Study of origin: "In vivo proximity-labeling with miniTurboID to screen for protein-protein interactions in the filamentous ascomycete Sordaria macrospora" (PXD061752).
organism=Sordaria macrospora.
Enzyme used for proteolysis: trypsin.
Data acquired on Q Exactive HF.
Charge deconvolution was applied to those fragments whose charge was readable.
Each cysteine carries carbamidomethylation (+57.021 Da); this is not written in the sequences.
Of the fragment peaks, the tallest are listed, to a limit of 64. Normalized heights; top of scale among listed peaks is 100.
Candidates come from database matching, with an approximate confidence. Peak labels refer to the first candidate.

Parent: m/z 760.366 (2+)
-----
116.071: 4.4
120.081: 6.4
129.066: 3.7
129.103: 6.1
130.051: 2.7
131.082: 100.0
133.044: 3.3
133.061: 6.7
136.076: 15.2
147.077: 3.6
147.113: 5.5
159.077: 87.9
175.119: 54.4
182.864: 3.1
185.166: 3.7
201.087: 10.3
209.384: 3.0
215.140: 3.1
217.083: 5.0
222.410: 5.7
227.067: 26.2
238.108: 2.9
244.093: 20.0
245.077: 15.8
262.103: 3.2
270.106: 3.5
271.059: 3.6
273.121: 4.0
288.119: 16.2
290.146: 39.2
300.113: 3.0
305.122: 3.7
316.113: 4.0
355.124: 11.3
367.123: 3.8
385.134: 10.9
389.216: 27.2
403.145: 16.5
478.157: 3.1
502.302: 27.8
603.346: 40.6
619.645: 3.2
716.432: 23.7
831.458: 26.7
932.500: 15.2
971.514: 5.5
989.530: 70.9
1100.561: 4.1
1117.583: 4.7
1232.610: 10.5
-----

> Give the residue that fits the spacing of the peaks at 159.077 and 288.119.
Taking the difference yields 129.042, in agreement with glutamate (E), residue mass 129.043.

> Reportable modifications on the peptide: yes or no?
No.

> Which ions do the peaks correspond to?
y1 +R at 175.12 | y2 +D at 290.15 | y3 +V at 389.22 | y4 +L at 502.30 | y5 +T at 603.35 | y6 +L at 716.43 | y7 +D at 831.46 | y8 +T at 932.50 | y9 +G at 989.53 | y10 +Q at 1117.58 | y11 +D at 1232.61 | b2 +SA at 159.08 | b3 +E at 288.12 | b4 +D at 403.15 | y2-NH3 at 273.12 | y9-H2O at 971.51 | y10-NH3 at 1100.56 | b3-H2O at 270.11 | b4-H2O at 385.13 | a2 at 131.08 | int AE at 201.09 | int LT at 215.14 | int TD at 217.08 | int ED-H2O at 227.07 | int DQ at 244.09 | int ED at 245.08 | int AED at 316.11

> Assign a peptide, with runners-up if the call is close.
SAEDQGTDLTLVDR (99%)

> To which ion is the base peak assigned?
The signal at m/z 131.082 corresponds to a2, namely the first 2 residues (SA), charge 1+, minus CO.

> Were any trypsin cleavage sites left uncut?
Missed cleavages: none.